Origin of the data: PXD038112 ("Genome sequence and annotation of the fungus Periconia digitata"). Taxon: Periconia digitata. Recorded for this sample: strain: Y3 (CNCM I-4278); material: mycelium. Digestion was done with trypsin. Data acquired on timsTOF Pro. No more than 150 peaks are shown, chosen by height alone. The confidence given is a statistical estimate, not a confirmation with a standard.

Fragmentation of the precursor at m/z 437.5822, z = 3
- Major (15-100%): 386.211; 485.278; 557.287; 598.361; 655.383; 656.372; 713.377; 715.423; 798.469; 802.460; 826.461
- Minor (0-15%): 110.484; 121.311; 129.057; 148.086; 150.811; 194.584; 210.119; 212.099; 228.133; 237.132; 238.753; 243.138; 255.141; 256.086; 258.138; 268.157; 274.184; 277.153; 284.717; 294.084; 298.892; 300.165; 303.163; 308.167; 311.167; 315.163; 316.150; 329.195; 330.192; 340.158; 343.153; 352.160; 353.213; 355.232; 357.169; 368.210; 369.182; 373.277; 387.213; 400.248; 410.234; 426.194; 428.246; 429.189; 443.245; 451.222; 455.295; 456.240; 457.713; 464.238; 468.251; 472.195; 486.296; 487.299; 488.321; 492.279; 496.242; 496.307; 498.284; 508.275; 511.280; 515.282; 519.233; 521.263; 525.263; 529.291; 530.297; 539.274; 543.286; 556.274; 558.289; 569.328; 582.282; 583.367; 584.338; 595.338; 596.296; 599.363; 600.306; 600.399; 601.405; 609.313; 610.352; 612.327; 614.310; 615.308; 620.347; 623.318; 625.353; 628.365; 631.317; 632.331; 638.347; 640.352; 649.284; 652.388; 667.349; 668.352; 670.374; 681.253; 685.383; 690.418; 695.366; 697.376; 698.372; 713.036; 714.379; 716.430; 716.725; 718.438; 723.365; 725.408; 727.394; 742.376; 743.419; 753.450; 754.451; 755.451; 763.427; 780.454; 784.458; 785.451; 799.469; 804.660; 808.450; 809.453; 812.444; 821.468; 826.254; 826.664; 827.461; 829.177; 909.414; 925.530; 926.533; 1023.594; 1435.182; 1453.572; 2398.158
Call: KGELEVGIVGGPR (99%)
Explained intensity: 67%; Bond coverage: 8 of 12; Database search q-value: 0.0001; Source protein: Proteasome alpha-type subunits domain-containing protein (PDIGIT_LOCUS7254, A0A9W4UE19); Residues the ladder does not order: K1-E3, G11-R13
Peak annotations: 212.099 [int GGP]; 255.141 [y2-NH3]; 311.167 [int VGGP]; 315.163 [b3]; 329.195 [y3]; 369.182 [y4-NH3]; 386.211 [y4]; 387.213 [y4 iso1]; 410.234 [b4-H2O]; 428.246 [b4]; 468.251 [y5-NH3]; 485.278 [y5]; 511.280 [b11-H2O 2+]; 529.291 [a5]; 530.297 [a5 iso1]; 539.274 [b5-H2O]; 557.287 [b5]; 558.289 [b5 iso1]; 598.361 [y6]; 599.363 [y6 iso1]; 638.347 [b6-H2O]; 655.383 [y7]; 685.383 [a7]; 695.366 [b7-H2O]; 713.377 [b7]; 714.379 [b7 iso1]; 754.451 [y8]; 755.451 [y8 iso1]; 798.469 [a8]; 799.469 [a8 iso1]; 808.450 [b8-H2O]; 809.453 [b8-H2O iso1]; 826.461 [b8]; 827.461 [b8 iso1]; 925.530 [b9]; 926.533 [b9 iso1]